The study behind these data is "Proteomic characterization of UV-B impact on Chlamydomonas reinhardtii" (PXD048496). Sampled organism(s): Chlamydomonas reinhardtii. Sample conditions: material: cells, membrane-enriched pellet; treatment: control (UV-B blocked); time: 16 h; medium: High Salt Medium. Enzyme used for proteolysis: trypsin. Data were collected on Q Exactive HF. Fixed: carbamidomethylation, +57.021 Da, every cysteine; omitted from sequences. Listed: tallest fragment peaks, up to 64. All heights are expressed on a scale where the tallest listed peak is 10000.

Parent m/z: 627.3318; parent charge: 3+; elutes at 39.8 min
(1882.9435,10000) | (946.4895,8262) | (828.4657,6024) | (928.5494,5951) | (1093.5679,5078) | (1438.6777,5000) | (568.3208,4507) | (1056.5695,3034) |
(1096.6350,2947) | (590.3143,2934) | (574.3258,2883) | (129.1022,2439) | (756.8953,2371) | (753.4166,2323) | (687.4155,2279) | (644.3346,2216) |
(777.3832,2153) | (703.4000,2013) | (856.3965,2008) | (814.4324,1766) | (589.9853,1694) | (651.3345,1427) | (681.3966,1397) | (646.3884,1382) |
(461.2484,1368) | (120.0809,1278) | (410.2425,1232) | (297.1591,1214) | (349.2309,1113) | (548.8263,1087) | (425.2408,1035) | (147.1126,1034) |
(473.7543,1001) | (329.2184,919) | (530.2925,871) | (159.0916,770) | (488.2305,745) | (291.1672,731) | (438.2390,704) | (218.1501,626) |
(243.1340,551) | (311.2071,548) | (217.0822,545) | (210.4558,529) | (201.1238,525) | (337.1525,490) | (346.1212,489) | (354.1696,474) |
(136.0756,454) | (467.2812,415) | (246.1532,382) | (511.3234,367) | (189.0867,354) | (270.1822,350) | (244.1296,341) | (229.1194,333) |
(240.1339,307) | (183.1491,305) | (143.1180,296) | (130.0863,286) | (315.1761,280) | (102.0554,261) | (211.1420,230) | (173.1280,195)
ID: SKILSEEFGWDKEIAK (90%)
Modifications: none; Precursor neutral mass: 1878.974 Da; Residues the ladder does not order: S1-I3, S5-E7, G9-W10, D11-I14
Annotation: 102.0554 = Imm-E, 120.0809 = Imm-F, 129.1022 = y1-H2O, 130.0863 = y1-NH3, 147.1126 = y1, 159.0916 = Imm-W, 201.1238 = y2-NH3, 218.1501 = y2, 311.2071 = b3-H2O, 329.2184 = b3, 473.7543 = y8^2, 511.3234 = b5-H2O, 703.4000 = y6, 946.4895 = y8, 1093.5679 = y9, 1438.6777 = y12